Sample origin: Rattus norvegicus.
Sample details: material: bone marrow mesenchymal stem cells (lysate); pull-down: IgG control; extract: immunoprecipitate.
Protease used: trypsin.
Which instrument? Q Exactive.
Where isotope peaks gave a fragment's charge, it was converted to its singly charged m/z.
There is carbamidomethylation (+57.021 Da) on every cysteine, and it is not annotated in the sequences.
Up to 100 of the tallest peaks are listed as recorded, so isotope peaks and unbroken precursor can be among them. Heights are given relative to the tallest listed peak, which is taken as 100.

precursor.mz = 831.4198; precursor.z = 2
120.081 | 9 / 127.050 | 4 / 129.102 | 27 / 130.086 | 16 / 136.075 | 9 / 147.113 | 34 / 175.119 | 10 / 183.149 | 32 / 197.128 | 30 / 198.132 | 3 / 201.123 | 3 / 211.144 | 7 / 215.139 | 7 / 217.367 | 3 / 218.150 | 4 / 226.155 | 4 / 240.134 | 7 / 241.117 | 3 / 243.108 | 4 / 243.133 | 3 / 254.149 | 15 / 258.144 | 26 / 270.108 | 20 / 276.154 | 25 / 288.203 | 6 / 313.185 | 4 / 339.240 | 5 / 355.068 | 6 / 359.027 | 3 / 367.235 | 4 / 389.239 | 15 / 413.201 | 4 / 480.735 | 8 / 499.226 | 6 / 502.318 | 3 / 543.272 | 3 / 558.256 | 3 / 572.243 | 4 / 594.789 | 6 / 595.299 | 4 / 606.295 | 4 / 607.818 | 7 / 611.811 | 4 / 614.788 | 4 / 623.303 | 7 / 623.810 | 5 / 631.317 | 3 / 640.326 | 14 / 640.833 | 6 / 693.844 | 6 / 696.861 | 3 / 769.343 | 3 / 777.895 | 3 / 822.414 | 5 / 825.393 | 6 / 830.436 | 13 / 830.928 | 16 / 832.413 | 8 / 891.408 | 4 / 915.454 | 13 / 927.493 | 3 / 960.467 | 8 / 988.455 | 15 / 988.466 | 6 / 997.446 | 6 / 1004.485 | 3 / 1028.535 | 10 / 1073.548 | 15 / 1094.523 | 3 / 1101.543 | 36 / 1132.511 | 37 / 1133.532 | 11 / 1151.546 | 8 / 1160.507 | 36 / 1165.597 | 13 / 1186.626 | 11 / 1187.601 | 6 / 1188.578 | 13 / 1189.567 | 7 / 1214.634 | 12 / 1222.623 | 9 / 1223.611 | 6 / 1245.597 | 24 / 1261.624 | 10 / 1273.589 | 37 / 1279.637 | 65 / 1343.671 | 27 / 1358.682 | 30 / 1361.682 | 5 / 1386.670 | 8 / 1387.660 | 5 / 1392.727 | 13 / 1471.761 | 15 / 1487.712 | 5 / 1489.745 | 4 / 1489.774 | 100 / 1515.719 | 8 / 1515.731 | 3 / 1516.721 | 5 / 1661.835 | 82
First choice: unknown